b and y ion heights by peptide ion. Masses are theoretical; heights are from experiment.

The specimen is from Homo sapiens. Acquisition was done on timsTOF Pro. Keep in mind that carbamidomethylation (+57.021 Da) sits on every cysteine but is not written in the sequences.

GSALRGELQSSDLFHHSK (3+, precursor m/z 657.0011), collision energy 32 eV
m=234.145 h=285 [y2]
m=371.204 h=240 [y3]
m=384.711 h=350 [y6^2]
m=392.719 h=460 [b8^2]
m=442.225 h=318 [y7^2]
m=485.283 h=376 [b5]
m=485.741 h=221 [y8^2]
m=500.265 h=480 [b10^2]
m=508.263 h=188 [y4]
m=529.257 h=201 [y9^2]
m=542.305 h=162 [b6]
m=593.286 h=246 [y10^2]
m=601.294 h=454 [b12^2]
m=649.828 h=409 [y11^2]
m=655.331 h=266 [y5]
m=657.836 h=513 [b13^2]
m=671.347 h=661 [b7]
m=742.860 h=318 [y13^2]
m=768.415 h=370 [y6]
m=784.431 h=999 [b8]
m=820.911 h=175 [y14^2]
m=868.429 h=292 [b16^2]
m=877.453 h=363 [y15^2]
m=883.442 h=298 [y7]
m=911.945 h=285 [b17^2]
m=912.490 h=169 [b9]
m=970.474 h=460 [y8]
m=999.522 h=331 [b10]
m=1057.506 h=246 [y9]
m=1086.554 h=65 [b11]
m=1201.581 h=344 [b12]

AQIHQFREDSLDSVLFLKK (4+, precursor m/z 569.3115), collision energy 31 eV
m=200.103 h=351 [b2]
m=275.208 h=526 [y2]
m=313.187 h=169 [b3]
m=324.726 h=817 [y5^2]
m=388.292 h=331 [y3]
m=417.776 h=338 [y7^2]
m=441.241 h=196 [b7^2]
m=450.246 h=243 [b4]
m=505.762 h=385 [b8^2]
m=535.360 h=405 [y4]
m=563.275 h=756 [b9^2]
m=578.305 h=223 [b5]
m=606.791 h=857 [b10^2]
m=648.444 h=999 [y5]
m=663.333 h=304 [b11^2]
m=697.382 h=385 [y12^2]
m=720.847 h=891 [b12^2]
m=725.373 h=310 [b6]
m=747.513 h=236 [y6]
m=764.363 h=554 [b13^2]
m=834.545 h=344 [y7]
m=881.474 h=351 [b7]
m=949.572 h=203 [y8]
m=1010.517 h=67 [b8]

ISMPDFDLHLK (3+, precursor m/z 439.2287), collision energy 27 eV
m=260.197 h=105 [y2]
m=332.164 h=73 [b3]
m=397.256 h=269 [y3]
m=492.761 h=999 [y8^2]
m=510.340 h=378 [y4]
m=558.281 h=298 [y9^2]
m=625.367 h=530 [y5]
m=691.312 h=98 [b6]
m=772.435 h=243 [y6]
m=887.462 h=734 [y7]
m=984.515 h=178 [y8]

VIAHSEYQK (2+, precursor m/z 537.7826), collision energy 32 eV
m=275.171 h=867 [y2]
m=421.256 h=659 [b4]
m=438.235 h=999 [y3]
m=508.288 h=396 [b5]
m=567.277 h=189 [y4]
m=637.330 h=509 [b6]
m=654.309 h=999 [y5]
m=791.368 h=603 [y6]
m=800.394 h=659 [b7]
m=862.405 h=811 [y7]
m=975.489 h=905 [y8]

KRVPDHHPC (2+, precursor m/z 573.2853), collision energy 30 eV
m=276.101 h=858 [y2]
m=384.272 h=282 [b3]
m=413.160 h=608 [y3]
m=481.325 h=304 [b4]
m=550.219 h=369 [y4]
m=596.352 h=999 [b5]
m=733.410 h=250 [b6]
m=762.299 h=369 [y6]
m=861.367 h=423 [y7]
m=870.469 h=380 [b7]